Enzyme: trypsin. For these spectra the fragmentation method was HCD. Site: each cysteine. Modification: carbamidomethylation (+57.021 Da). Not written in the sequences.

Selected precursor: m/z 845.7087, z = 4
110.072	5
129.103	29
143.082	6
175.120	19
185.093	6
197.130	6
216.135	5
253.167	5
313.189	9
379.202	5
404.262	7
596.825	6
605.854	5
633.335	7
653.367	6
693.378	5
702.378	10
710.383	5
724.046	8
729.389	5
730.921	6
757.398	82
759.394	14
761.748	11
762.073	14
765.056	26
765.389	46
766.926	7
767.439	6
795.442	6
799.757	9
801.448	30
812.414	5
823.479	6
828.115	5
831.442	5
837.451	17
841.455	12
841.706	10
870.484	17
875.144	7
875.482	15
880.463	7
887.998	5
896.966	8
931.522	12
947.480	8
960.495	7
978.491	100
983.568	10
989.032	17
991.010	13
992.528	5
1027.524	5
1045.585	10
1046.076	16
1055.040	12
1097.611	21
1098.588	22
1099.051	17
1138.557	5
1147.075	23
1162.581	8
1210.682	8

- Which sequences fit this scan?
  {"IRYESLTDPSKLDSGKELHINLIPNKQDR": "99%"}

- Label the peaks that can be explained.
  110.072 immonium H, 175.120 y1, 185.093 internal-PS, 216.135 internal-SK, 253.167 b2-17, 313.189 internal-PSK, 379.202 y6(2+), 605.854 y10(2+), 693.378 b12-18(2+), 702.378 b12(2+), 724.046 b19(3+), 730.921 y12(2+), 757.398 y6, 761.748 b20(3+), 795.442 y13(2+), 799.757 b21(3+), 801.448 y21(3+), 837.451 b22(3+), 841.455 precursor-17(4+), 841.706 precursor-17(4+) isotope, 870.484 y7, 875.144 b23(3+), 875.482 b23(3+) isotope, 887.998 y15(2+), 931.522 y16(2+), 960.495 b17(2+), 978.491 b8, 983.568 y8, 989.032 y17(2+), 1045.585 y18(2+), 1097.611 y9, 1162.581 b10, 1210.682 y10

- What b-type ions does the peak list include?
  b8, b10, b12, b17, b19, b20, b21, b22 and b23.

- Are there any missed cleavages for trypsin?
  The missed-cleavage count is 4, with no cut after R2, K11, K16 and K26.

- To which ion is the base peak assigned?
  Ion b8 is the peak at m/z 978.491: the first 8 residues (IRYESLTD), charge 1+.

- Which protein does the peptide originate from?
  Heat shock protein HSP 90-alpha (HSP90AA1, P07900), residues 59 to 87.